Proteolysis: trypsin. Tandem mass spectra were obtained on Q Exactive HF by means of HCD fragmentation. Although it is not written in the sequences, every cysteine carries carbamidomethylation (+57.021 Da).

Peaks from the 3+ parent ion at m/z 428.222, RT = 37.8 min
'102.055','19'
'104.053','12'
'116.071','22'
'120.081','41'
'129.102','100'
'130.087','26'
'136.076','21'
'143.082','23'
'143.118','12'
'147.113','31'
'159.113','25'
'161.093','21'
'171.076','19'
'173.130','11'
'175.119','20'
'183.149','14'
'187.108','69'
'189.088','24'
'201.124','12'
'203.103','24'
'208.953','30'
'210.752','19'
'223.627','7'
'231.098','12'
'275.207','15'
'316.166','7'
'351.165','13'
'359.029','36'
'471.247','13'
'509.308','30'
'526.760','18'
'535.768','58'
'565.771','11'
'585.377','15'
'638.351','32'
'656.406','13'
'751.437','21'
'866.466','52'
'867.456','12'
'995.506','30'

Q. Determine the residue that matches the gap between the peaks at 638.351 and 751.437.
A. The observed gap, 113.086, agrees with the residue mass of leucine or isoleucine (L/I), 113.084.

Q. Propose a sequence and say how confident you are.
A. VSTEDLESFKK
Confidence: 99%

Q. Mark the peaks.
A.
y1: 147.113
y2: 275.207
y4: 509.308
y5: 638.351
y6: 751.437
y7: 866.466
y8: 995.506
b2: 187.108
y1-H2O: 129.102
y1-NH3: 130.087
a2: 159.113
immonium E: 102.055
immonium F: 120.081

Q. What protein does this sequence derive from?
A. DUF3867 domain-containing protein (CD630_14000, Q18BR7), residues 106 to 116.

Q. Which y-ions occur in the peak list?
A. y1, y2, y4, y5, y6, y7 and y8.

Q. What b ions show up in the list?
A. b2.